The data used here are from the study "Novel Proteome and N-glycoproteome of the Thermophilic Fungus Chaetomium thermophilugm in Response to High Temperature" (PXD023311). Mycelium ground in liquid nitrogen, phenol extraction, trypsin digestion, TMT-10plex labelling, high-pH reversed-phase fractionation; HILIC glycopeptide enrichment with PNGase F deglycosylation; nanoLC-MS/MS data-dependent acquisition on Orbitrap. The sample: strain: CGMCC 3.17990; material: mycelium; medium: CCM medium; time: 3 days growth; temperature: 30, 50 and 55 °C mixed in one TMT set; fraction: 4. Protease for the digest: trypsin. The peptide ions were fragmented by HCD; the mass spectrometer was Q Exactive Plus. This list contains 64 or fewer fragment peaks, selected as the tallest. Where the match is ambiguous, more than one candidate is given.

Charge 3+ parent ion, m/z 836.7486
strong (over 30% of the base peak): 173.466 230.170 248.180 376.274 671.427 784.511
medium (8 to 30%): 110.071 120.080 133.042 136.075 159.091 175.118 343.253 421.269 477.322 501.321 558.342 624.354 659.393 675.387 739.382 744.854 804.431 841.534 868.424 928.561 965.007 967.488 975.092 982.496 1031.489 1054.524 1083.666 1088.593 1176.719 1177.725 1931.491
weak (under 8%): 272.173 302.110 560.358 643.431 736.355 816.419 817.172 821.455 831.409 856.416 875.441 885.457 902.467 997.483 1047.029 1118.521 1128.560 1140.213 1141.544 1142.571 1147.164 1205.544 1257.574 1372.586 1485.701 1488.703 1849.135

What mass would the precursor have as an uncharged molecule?
Neutral mass: 2507.224 Da; formula: (m/z − 1.00728) × 3.

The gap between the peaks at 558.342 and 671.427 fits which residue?
gap=113.085; residue=leucine or isoleucine (L/I); residue mass=113.084

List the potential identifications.
[TMT6plex]-LSAGLIGSC[Carbamidomethyl]TNSSYEDM[Oxidation]TK[TMT6plex]
Chance of being right: 99%

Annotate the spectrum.
133.042 imm. C(cam), 136.075 imm. Y, 230.170 cleaved tag, 343.253 b1, 376.274 y1, 477.322 y2, 501.321 b3, 558.342 b4, 560.358 y3-CH4SO, 624.354 y3, 643.431 a5, 671.427 b5, 675.387 y4-CH4SO, 739.382 y4, 784.511 b6, 804.431 y5-CH4SO, 841.534 b7, 868.424 y5, 928.561 b8, 967.488 y6-CH4SO, 1031.489 y6, 1054.524 y7-CH4SO, 1088.593 b9, 1118.521 y7, 1205.544 y8